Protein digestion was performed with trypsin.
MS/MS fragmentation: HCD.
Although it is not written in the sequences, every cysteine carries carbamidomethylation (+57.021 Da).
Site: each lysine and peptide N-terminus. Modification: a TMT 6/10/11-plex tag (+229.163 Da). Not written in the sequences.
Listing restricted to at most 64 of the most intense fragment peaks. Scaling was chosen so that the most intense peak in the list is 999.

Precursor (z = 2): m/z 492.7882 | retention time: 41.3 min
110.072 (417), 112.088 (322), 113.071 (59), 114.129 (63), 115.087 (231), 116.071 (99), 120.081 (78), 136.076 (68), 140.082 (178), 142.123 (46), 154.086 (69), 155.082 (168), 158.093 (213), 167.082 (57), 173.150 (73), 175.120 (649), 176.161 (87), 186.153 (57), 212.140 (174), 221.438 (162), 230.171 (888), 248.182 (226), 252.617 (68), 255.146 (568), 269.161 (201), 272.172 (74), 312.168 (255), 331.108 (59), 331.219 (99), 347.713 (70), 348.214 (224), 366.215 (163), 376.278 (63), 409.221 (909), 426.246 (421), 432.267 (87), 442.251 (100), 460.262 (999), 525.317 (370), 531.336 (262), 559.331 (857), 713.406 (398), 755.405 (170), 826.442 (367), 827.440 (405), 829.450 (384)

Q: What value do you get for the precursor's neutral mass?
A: 983.562 Da, which is the difference m/z − 1.00728 multiplied by 2.

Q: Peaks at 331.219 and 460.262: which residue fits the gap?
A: The interval measures 129.043 and matches glutamate (E), residue mass 129.043.

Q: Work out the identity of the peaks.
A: 175.12 y1+ +R, 272.17 y2+ +P, 426.25 y4+ +PG, 525.32 y5+ +V, 331.22 b1+ +T, 460.26 b2+ +E, 559.33 b3+ +V, 713.41 b5+ +PG, 158.09 y1-NH3+, 255.15 y2-NH3+, 312.17 y3-NH3+, 409.22 y4-NH3+, 442.25 b2-H2O+, 432.27 a2+, 531.34 a3+, 155.08 internal PG, 112.09 Imm-R-NH3, 230.17 cleaved tag

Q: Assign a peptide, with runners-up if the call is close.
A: TEVPGPR
Assignment confidence: 99%
Competing matches: n/a